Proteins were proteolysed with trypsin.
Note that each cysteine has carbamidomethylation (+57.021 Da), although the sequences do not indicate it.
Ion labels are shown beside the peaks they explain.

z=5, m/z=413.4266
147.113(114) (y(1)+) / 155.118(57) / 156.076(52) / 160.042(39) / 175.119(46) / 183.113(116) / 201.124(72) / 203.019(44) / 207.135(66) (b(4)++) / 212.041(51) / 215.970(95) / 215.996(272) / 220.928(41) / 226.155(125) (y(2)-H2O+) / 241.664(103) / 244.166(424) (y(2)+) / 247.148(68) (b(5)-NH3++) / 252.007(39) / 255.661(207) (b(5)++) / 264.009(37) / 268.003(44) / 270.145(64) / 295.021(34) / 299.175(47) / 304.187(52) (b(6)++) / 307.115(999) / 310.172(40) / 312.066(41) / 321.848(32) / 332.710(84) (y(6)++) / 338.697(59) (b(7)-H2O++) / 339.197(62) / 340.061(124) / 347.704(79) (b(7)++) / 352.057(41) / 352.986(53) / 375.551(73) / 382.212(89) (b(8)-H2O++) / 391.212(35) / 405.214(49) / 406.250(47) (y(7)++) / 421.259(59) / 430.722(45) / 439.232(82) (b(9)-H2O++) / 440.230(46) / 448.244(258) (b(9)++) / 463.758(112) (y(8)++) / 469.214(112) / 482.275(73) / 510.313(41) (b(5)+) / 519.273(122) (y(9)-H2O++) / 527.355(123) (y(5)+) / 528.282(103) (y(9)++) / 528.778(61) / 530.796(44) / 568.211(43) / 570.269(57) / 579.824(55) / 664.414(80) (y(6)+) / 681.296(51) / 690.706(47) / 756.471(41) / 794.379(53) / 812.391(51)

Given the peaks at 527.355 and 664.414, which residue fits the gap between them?
Gap of 137.059 observed, consistent with residue mass 137.059 for histidine (H).

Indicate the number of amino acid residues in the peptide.
Residue count: 19.

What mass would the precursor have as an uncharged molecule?
2062.097 Da = 5 × (m/z − 1.00728).

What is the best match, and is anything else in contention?
- KRGAPPSSNIEDFHGLLPK	high

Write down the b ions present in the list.
b4, b5, b6, b7 and b9.

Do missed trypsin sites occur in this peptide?
Yes, 2: after K1 and R2.

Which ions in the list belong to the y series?
y1, y2, y5, y6, y7, y8 and y9.